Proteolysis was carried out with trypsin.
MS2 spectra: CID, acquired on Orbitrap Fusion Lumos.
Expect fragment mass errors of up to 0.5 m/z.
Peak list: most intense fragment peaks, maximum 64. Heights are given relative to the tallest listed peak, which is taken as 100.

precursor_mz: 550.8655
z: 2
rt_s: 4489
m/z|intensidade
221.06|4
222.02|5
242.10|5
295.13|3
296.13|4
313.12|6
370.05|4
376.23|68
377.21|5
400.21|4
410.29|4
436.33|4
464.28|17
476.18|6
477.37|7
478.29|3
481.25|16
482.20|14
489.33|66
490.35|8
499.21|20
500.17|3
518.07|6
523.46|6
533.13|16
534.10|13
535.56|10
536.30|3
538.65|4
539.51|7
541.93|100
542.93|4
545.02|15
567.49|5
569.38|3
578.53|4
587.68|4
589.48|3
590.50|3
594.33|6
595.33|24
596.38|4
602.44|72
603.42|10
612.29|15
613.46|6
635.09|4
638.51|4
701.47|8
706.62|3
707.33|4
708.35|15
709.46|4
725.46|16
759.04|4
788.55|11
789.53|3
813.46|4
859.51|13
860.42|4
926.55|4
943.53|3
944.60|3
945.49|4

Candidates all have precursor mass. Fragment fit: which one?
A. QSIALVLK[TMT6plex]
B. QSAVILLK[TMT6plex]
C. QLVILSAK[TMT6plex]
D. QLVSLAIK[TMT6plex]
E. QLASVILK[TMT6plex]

Which one? E, QLASVILK[TMT6plex]. Matched b and y ions stand at 6 for A, 6 for B, 6 for C, 6 for D and 12 for E.

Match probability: 99%
Peak labels:
mz,ion
376.23,y1
489.33,y2
602.44,y3
701.47,y4
788.55,y5
859.51,y6
242.10,b2
313.12,b3
400.21,b4
499.21,b5
612.29,b6
725.46,b7
295.13,b3-H2O
296.13,b3-NH3
481.25,b5-H2O
594.33,b6-H2O
595.33,b6-NH3
707.33,b7-H2O
708.35,b7-NH3
541.93,precursor-H2O 2+
377.21,y1 isotope
490.35,y2 isotope
500.17,b5 isotope
596.38,b6-NH3 isotope
603.42,y3 isotope
613.46,b6 isotope
709.46,b7-NH3 isotope
789.53,y5 isotope
860.42,y6 isotope